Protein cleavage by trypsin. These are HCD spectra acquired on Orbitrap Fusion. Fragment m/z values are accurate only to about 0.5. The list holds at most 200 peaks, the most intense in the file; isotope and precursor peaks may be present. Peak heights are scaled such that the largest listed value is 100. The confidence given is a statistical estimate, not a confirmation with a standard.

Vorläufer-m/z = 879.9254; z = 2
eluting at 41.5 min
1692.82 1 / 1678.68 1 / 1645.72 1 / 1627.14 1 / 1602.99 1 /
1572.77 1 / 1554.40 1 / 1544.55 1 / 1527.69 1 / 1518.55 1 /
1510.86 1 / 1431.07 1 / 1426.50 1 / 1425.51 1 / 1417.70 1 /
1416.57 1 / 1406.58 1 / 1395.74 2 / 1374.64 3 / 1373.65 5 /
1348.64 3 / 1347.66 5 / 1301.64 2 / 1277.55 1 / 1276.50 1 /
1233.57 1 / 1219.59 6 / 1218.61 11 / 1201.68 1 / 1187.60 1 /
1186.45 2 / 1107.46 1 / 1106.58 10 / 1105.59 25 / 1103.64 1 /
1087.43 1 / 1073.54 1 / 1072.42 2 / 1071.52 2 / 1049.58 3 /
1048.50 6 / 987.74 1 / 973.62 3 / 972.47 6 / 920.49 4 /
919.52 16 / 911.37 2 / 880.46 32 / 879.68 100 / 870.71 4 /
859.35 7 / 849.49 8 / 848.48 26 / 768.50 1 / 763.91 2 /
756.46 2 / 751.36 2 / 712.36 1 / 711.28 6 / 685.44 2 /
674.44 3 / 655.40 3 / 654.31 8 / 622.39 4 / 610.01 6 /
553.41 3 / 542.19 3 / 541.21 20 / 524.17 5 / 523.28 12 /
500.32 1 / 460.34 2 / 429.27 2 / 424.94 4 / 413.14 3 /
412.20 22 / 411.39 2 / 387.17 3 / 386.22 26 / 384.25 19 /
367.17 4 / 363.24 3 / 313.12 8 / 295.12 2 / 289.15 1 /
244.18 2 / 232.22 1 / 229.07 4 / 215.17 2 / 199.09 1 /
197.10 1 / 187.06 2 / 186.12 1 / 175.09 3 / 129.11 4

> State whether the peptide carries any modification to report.
Affirmative: cyclisation to pyroglutamate on the N-terminus.

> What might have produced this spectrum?
(-17.03)-QSNVELGEAPEVHPGGR
ID confidence: secure, 99%
Lower-ranked matches: none

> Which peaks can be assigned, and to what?
175.09: y1, 199.09: b2, 215.17: y2-NH3, 232.22: y2, 289.15: y3, 295.12: b3-H2O, 313.12: b3, 384.25: a4, 386.22: y4, 387.17: y4 M+1, 412.20: b4, 413.14: b4 M+1, 424.94: y8^2, 460.34: y9^2, 523.28: y5, 541.21: b5, 542.19: b5 M+1, 553.41: y11^2, 610.01: y12^2, 622.39: y6, 654.31: b6, 655.40: b6 M+1, 674.44: y13^2, 711.28: b7, 712.36: b7 M+1, 751.36: y7, 848.48: y8, 849.49: y8 M+1, 870.71: p-H2O^2, 911.37: b9, 919.52: y9, 920.49: y9 M+1, 1048.50: y10, 1049.58: y10 M+1, 1087.43: y11-H2O, 1105.59: y11, 1106.58: y11 M+1, 1201.68: y12-NH3, 1218.61: y12, 1347.66: y13, 1348.64: y13 M+1, 1373.65: b13, 1374.64: b13 M+1, 1527.69: b15

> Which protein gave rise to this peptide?
Shroom3 protein (Shroom3, B7ZNA0), residues 674 to 690.